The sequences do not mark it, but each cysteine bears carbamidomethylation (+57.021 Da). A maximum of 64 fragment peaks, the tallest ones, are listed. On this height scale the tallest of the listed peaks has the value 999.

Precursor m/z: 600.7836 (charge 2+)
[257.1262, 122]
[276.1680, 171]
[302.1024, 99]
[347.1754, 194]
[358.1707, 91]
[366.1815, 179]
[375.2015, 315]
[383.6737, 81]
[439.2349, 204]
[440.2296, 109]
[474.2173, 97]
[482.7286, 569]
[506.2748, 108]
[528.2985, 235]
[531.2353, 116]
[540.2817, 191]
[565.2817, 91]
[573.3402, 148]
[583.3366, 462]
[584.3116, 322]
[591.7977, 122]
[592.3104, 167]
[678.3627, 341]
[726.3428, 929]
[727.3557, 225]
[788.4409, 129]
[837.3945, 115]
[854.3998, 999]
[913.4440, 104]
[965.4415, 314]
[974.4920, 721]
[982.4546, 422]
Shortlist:
1. AFQQGETYTR: secure, 99%
PTMs: none; Molecular formula: C52H77N15O18; Bond coverage: 6 of 9; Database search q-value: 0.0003; From protein: Pyruvate carboxylase (pyc, Q1D5L2); Species: Myxococcus xanthus; Cleavage: one end was not made by the enzyme
Fragment assignments: y2 (276.17), y3 (439.23), y4 (540.28), y6 (726.34), y7 (854.40), y8 (982.45), b3 (347.18), y7-NH3 (837.39), y8-NH3 (965.44), y8-H2O(2+) (482.73), internal QQ (257.13)

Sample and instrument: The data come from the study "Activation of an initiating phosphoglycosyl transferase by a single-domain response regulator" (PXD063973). The sample is from Myxococcus xanthus DK 1622. Experimental condition: strain: DK1622 background; material: cells. The proteins were cleaved with trypsin. Instrument: Orbitrap Exploris 480; fragmentation: HCD.